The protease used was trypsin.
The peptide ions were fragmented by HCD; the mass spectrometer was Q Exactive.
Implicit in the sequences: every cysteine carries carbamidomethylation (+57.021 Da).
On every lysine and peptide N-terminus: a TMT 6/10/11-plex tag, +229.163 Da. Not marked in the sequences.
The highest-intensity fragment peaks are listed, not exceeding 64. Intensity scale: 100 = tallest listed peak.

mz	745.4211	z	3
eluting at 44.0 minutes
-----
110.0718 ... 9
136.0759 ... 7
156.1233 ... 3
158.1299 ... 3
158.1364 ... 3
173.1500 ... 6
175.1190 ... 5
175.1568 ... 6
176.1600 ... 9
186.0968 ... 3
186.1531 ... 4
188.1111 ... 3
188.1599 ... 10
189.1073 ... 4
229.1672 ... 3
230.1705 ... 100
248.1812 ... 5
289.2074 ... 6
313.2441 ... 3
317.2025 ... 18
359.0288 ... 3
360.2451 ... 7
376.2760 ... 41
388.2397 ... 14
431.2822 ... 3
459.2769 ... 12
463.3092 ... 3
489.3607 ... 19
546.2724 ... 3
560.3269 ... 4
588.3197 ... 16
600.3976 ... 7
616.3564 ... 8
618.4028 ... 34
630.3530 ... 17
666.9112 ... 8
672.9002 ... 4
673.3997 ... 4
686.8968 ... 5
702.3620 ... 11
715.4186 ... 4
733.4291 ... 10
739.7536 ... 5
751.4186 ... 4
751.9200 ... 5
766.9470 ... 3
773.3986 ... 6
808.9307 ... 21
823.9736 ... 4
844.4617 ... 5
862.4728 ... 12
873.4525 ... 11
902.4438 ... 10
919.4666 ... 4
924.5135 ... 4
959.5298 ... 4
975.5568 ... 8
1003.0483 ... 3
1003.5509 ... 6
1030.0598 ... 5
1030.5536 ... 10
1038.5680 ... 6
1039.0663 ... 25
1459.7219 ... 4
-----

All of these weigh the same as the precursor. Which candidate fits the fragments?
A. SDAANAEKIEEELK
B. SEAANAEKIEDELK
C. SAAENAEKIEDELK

Candidate C, SAAENAEKIEDELK.

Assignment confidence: 99%
Marked peaks: y1 +K (376.2760); y2 +L (489.3607); y3 +E (618.4028); y4 +D (733.4291); y5 +E (862.4728); y6 +I (975.5568); y7++ +K (666.9112); y9++ +AE (766.9470); y10++ +N (823.9736); y13++ +AAE (959.5298); b1 +S (317.2025); b2 +A (388.2397); b3 +A (459.2769); b4 +E (588.3197); b5 +N (702.3620); b6 +A (773.3986); b7 +E (902.4438); b8++ +K (630.3530); b9++ +I (686.8968); b10++ +E (751.4186); b11++ +D (808.9307); b12++ +E (873.4525); y3-H2O (600.3976); y4-H2O (715.4186); y5-H2O (844.4617); a1 (289.2074); a2 (360.2451); a3 (431.2822); a4 (560.3269); whole tag (230.1705); b10++ 13C (751.9200)